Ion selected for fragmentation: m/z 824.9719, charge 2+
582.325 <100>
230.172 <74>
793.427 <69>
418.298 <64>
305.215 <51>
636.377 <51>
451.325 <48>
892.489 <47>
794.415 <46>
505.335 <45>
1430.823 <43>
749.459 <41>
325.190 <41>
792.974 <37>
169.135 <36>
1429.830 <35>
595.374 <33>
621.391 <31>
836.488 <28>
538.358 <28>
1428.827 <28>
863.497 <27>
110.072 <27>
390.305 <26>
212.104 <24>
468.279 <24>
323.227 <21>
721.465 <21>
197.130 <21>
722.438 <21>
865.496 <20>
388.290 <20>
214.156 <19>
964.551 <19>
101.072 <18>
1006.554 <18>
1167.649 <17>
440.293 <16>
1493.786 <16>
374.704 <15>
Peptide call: [TMTpro]-LSMINTM[Oxidation]SK[TMTpro] (99%)
Theoretical neutral mass: 1647.9185 Da
Mass error: +6.5 ppm
Intensity explained: 41%
Bonds covered: 8 of 8
From protein: Endophilin-A1 (Sh3gl2, Q62420)
Protein positions: 68-76
Protein's organism: Mus musculus
Measured neutral mass: 1647.929 Da
Fragment matches: {"b1": 418.298, "cleaved tag": 305.215, "b3": 636.377, "y1": 451.325, "b2": 505.335, "b4": 749.459, "precursor-CH4SO^2": 792.974, "y3-CH4SO": 621.391, "y5-CH4SO": 836.488, "y2": 538.358, "b5": 863.497, "a1": 390.305, "a4": 721.465, "y4-CH4SO": 722.438, "b6": 964.551, "y8-CH4SO": 1167.649}

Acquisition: The sample was sourced from Mus musculus. Sample details: material: medial prefrontal cortex. The protease used was trypsin. Instrument | Orbitrap Fusion Lumos.